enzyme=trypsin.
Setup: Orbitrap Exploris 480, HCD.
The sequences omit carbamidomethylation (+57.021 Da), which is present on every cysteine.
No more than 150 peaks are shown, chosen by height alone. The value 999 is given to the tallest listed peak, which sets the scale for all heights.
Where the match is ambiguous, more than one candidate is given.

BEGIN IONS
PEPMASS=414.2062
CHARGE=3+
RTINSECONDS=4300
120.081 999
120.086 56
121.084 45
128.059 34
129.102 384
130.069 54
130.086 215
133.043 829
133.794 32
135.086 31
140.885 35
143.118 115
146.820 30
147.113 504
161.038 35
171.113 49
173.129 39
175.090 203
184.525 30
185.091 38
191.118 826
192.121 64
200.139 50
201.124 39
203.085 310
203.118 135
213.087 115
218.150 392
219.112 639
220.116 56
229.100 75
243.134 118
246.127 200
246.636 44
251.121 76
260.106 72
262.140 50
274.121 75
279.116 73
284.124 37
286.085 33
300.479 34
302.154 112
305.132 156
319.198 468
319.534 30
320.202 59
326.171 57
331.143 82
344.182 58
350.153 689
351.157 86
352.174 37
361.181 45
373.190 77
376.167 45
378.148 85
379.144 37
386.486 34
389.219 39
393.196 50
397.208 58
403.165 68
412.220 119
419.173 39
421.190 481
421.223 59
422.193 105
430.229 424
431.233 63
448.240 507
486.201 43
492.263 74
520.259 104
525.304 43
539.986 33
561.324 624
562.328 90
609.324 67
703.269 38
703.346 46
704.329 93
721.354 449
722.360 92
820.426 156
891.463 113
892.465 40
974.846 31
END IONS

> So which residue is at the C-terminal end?
K = lysine.

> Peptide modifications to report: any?
None to report.

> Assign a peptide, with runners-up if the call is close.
{"AFMAVCIETAK": 0.99}

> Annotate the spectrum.
147.11	y1 +K
218.15	y2 +A
319.20	y3 +T
448.24	y4 +E
561.32	y5 +I
721.35	y6 +C
361.18	y6(2+)
820.43	y7 +V
891.46	y8 +A
219.11	b2 +AF
350.15	b3 +M
421.19	b4 +A
520.26	b5 +V
129.10	y1-H2O
130.09	y1-NH3
200.14	y2-H2O
201.12	y2-NH3
430.23	y4-H2O
703.35	y6-H2O
704.33	y6-NH3
352.17	y6-H2O(2+)
191.12	a2
393.20	a4
492.26	a5
143.12	internal AV-CO
171.11	internal AV
175.09	internal MA-CO
203.09	internal MA
243.13	internal IE
246.13	internal CI-CO
251.12	internal FM-CO
260.11	internal VC
274.12	internal CI
279.12	internal FM
302.15	internal MAV
326.17	internal IET-H2O
331.14	internal AVC
344.18	internal IET
373.19	internal VCI
403.17	internal CIE
120.08	imm(F)
133.04	imm(C(cam))
121.08	imm(F)+i
192.12	a2+i
220.12	b2+i
320.20	y3+i
351.16	b3+i
422.19	b4+i
431.23	y4-H2O+i
562.33	y5+i
722.36	y6+i
892.47	y8+i

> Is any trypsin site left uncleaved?
Zero missed sites.